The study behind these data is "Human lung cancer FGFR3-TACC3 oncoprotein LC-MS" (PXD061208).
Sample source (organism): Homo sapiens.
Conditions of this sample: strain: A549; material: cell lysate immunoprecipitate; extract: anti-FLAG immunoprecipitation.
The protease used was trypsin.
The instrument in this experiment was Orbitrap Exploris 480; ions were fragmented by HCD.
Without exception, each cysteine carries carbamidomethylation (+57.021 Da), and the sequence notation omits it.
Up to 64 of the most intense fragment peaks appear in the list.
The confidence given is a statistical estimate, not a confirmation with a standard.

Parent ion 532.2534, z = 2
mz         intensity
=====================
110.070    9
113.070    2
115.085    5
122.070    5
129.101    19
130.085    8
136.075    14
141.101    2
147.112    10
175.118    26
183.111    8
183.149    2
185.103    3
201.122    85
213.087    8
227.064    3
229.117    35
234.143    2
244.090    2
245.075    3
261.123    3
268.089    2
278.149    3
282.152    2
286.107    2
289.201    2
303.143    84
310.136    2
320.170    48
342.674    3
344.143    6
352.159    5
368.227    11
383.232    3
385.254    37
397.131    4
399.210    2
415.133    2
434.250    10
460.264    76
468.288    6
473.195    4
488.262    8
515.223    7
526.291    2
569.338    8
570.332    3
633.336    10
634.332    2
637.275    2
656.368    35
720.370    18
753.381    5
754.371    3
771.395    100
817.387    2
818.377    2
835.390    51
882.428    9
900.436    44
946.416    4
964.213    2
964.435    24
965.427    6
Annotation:
- 175.118: y1
- 385.254: y3
- 633.336: y5
- 720.370: y6
- 835.390: y7
- 964.435: y8
- 229.117: b2
- 344.143: b3
- 368.227: y3-NH3
- 468.288: y4-CH4SO
- 569.338: y5-CH4SO
- 656.368: y6-CH4SO
- 771.395: y7-CH4SO
- 817.387: y7-H2O
- 900.436: y8-CH4SO
- 946.416: y8-H2O
- 201.122: a2
Best candidate: VEDSTM(+15.99)PIR
Confidence: 99%
PTMs: oxidation on M6 | Formula: C43H74N12O17S | Calculated monoisotopic mass: 1062.5016 Da | Precursor mass error: -8.7 ppm | Source protein: Heterochromatin protein 1-binding protein 3 (HP1BP3, Q5SSJ5) | Species: Homo sapiens | Precursor neutral mass: 1062.492 Da | Order not shown by the fragments: T5-M6, P7-I8